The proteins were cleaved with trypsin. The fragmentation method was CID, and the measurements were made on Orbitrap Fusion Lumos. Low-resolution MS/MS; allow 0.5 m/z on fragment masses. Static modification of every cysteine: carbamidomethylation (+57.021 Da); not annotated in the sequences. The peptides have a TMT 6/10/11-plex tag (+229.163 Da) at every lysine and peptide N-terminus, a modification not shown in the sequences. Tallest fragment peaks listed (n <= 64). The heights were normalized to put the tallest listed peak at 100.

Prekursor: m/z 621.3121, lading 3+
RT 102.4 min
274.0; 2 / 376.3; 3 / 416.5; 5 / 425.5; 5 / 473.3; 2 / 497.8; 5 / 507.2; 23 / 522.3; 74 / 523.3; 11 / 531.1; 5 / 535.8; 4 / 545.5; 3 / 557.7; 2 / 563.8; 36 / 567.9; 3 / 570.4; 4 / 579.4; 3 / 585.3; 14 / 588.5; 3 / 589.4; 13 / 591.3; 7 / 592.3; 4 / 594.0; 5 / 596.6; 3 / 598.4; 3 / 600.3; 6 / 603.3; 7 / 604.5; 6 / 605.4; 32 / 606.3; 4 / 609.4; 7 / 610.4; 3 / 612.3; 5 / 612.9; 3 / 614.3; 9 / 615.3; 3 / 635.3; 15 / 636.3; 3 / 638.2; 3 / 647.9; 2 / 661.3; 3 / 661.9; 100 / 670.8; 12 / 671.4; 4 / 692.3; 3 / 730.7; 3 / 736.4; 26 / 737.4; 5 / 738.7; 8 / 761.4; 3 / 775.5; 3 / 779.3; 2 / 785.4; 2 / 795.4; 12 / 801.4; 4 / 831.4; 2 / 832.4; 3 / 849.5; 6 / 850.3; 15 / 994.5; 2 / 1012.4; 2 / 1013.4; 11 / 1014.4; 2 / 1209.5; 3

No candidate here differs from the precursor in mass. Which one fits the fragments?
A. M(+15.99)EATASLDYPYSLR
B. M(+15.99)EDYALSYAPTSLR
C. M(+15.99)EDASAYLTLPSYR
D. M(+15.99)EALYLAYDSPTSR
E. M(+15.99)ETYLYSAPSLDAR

M(+15.99)EDASAYLTLPSYR, option C. How many b and y ions does each candidate match? 3 for A, 0 for B, 12 for C, 2 for D and 0 for E.

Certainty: 99%
Peak identities:
507.2  b7++ or y8++
522.3  y4
523.3  y4 isotope
563.8  b8++
603.3  b3-H2O
605.4  b9-H2O++
614.3  b9++
635.3  y5
636.3  y5 isotope
661.9  b10-H2O++
670.8  b10++
692.3  b4
736.4  y6
737.4  y6 isotope
761.4  b5-H2O
779.3  b5
831.4  y7-H2O
849.5  y7
850.3  b6
1013.4  b7
1014.4  b7 isotope
1209.5  b9-H2O